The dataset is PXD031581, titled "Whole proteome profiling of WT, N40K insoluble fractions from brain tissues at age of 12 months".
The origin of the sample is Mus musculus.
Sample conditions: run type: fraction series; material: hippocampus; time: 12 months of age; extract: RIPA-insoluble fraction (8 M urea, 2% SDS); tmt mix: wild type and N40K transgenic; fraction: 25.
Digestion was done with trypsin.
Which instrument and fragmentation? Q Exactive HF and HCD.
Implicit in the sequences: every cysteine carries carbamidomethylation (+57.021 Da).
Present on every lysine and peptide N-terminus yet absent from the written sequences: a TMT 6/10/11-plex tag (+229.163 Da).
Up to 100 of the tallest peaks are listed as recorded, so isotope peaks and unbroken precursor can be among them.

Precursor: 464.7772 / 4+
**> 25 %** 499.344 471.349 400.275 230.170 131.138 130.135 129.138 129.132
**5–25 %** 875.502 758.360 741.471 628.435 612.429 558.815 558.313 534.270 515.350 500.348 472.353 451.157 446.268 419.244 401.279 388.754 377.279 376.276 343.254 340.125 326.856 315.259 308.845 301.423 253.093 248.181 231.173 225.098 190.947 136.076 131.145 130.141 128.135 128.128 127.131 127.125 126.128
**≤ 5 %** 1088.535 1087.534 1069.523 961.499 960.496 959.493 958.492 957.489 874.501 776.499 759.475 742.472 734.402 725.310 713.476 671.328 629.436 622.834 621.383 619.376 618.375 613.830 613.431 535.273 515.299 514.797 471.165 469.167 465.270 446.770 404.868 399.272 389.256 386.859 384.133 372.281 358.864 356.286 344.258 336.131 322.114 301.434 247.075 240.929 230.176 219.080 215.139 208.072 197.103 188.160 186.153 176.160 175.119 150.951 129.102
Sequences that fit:
1. LGVLESHDMLRK [99%]
PTMs: only the fixed ones; Calculated monoisotopic mass: 1855.0755 Da; Precursor error: +2.2 ppm; Matched intensity: 82%; Bonds covered: 9 of 11; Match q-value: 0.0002; Protein's organism: Mus musculus; Observed mass: 1855.080 Da; Residues the ladder does not order: M9-R11
Assignments:
126.13 → reporter ion
127.13 → reporter ion
127.13 → reporter ion
128.13 → reporter ion
128.14 → reporter ion
129.13 → reporter ion
129.14 → reporter ion
130.14 → reporter ion
130.14 → reporter ion
131.14 → reporter ion
131.15 → reporter ion
197.10 → int. SH-CO
219.08 → int. DM-CO
225.10 → int. SH
230.17 → intact tag
231.17 → intact tag isotope
247.08 → int. DM
253.09 → int. HD
315.26 → a1
322.11 → int. SHD-H2O
340.13 → int. SHD
343.25 → b1
344.26 → b1 isotope
372.28 → a2
376.28 → y1
377.28 → y1 isotope
384.13 → int. HDM
388.75 → y4++
389.26 → y4++ isotope
400.28 → b2
401.28 → b2 isotope
446.27 → y5++
446.77 → y5++ isotope
469.17 → int. ESHD
471.17 → int. SHDM
471.35 → a3
472.35 → a3 isotope
499.34 → b3
500.35 → b3 isotope
514.80 → y6++
515.30 → y6++ isotope
515.35 → y2-NH3
558.31 → y7++
558.82 → y7++ isotope
612.43 → b4
613.43 → b4 isotope
613.83 → y8-H2O++
622.83 → y8++
628.44 → y3-NH3
629.44 → y3-NH3 isotope
713.48 → a5
741.47 → b5
742.47 → b5 isotope
759.48 → y4-NH3
776.50 → y4
874.50 → y5-NH3
875.50 → y5-NH3 isotope